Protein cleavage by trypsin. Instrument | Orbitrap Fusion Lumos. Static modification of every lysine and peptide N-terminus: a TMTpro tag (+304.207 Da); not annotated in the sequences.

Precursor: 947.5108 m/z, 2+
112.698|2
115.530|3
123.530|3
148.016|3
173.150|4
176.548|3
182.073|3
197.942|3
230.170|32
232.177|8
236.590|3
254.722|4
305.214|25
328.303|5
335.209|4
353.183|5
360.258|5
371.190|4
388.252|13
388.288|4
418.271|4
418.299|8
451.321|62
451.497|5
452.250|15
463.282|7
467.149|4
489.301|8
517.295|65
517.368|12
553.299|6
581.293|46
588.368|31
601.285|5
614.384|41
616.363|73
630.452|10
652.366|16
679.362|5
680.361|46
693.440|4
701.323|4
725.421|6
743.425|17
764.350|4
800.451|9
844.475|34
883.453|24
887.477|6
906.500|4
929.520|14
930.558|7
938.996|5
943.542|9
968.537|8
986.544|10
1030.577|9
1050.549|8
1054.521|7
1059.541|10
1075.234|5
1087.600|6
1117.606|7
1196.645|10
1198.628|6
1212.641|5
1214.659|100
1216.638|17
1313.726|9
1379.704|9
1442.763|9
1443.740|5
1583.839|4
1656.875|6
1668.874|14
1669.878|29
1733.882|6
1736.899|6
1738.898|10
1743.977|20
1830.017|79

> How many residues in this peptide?
Number of residues: 11.

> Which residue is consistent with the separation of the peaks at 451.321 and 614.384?
The spacing comes out at 163.063. That corresponds to tyrosine (Y), residue mass 163.063.

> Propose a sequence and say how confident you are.
M(+15.99)EVPSSVTEYK [high]

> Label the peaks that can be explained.
1214.659 [y8], 616.363 [b3-CH4SO], 517.295 [b2-CH4SO], 451.321 [y1], 680.361 [b3], 581.293 [b2], 614.384 [y2], 844.475 [y4], 305.214 [cleaved tag], 1216.638 [b9-CH4SO], 743.425 [y3], 652.366 [a3], 452.250 [b1], 986.544 [b7-CH4SO], 1196.645 [y8-H2O], 1030.577 [y6], 1313.726 [y9], 1379.704 [b10-CH4SO], 1442.763 [y10], 943.542 [y5], 800.451 [b5-CH4SO], 1050.549 [b7], 1117.606 [y7], 887.477 [b6-CH4SO], 553.299 [a2], 725.421 [y3-H2O], 1087.600 [b8-CH4SO], 601.285 [internal PSSVTE], 938.996 [p-NH3++], 371.190 [internal VPSS]